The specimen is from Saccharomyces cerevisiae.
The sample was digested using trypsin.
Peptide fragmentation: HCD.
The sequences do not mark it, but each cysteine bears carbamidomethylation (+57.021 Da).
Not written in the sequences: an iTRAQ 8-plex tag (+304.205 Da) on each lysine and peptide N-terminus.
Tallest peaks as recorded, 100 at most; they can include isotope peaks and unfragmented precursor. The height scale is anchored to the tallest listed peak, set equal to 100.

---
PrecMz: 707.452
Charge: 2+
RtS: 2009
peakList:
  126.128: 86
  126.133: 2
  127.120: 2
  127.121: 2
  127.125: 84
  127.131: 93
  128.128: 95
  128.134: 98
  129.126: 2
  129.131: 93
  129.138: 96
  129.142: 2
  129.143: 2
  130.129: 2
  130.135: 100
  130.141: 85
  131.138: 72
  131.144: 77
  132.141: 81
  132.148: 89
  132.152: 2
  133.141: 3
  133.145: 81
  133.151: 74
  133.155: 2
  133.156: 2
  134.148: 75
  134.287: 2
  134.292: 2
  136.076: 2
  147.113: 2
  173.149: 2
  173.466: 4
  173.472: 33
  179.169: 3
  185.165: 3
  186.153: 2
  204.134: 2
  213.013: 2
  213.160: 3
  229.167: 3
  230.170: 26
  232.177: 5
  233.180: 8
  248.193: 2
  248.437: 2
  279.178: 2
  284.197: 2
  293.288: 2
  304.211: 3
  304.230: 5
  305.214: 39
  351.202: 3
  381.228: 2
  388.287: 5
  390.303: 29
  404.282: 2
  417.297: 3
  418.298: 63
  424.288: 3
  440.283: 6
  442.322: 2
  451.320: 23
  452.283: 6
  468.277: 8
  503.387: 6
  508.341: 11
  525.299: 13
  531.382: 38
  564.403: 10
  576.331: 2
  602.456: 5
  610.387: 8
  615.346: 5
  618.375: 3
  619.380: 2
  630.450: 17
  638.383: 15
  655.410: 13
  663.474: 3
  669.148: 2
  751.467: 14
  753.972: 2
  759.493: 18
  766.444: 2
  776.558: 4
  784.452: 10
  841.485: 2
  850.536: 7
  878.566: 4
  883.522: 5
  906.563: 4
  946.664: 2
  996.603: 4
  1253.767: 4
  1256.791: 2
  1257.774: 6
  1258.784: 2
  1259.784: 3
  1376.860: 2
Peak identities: y1 +K (451.32), y2 +G (508.34), y3 +F (655.41), y4 +E (784.45), y5 +V (883.52), y6 +L (996.60), b1 +L (418.30), b2 +L (531.38), b3 +V (630.45), b4 +E (759.49), b5 +F (906.56), y3-NH3 (638.38), y4-H2O (766.44), a1 (390.30), a2 (503.39), a3 (602.46), a5 (878.57), tag ion (305.21)
Assignment: LLVEFGK 0.99
Calculated mass: 1412.8853 Da
Intensity explained: 16%
Bonds covered: 6 of 6
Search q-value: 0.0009
Protein: Transaldolase (TAL1, P15019)
Position in protein: 89-95
Taxon: Saccharomyces cerevisiae